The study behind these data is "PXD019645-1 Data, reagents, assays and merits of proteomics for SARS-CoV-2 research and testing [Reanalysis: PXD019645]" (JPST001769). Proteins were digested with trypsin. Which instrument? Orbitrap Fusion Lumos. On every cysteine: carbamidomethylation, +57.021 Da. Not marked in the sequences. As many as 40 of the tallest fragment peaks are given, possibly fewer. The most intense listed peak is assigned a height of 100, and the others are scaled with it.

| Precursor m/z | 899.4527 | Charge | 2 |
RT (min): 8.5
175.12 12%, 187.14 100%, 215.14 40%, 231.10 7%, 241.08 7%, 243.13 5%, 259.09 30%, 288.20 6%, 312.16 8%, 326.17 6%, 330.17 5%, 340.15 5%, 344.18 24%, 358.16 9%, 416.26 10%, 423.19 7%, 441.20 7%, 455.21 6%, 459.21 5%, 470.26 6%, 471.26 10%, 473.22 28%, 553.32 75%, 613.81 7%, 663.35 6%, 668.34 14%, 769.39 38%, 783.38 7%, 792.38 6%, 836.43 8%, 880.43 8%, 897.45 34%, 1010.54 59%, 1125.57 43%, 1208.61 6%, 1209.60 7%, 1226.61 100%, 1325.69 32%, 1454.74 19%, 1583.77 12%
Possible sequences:
  TIEEVTDLQTDHQLR, 99%
Modified residues: none
Chemical formula: C75H124N22O29
Precursor mass error: +0.2 ppm
Matched intensity: 95%
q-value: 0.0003
Precursor neutral mass: 1796.891 Da
Order not shown by the fragments: T1-I2
Assignments: a2 (187.14) | y10 (1226.61) | y4 (553.32) | y8 (1010.54) | y9 (1125.57) | b2 (215.14) | y6 (769.39) | y7 (897.45) | y11 (1325.69) | int EE (259.09) | b4 (473.22) | b3 (344.18) | y12 (1454.74) | y5 (668.34) | y13 (1583.77) | y1 (175.12) | y3 (416.26) | int EEV (358.16) | y7-NH3 (880.43) | int EVT-H2O (312.16) | y10-NH3 (1209.60) | int EE-H2O (241.08) | int EE-CO (231.10) | y10++ (613.81) | y13-H2O++ (783.38) | y13++ (792.38) | y11++ (663.35) | y2 (288.20) | y10-H2O (1208.61) | b4-H2O (455.21) | b3-H2O (326.17) | int IE (243.13) | int EVT (330.17) | int EEVT (459.21) | int EEV-H2O (340.15)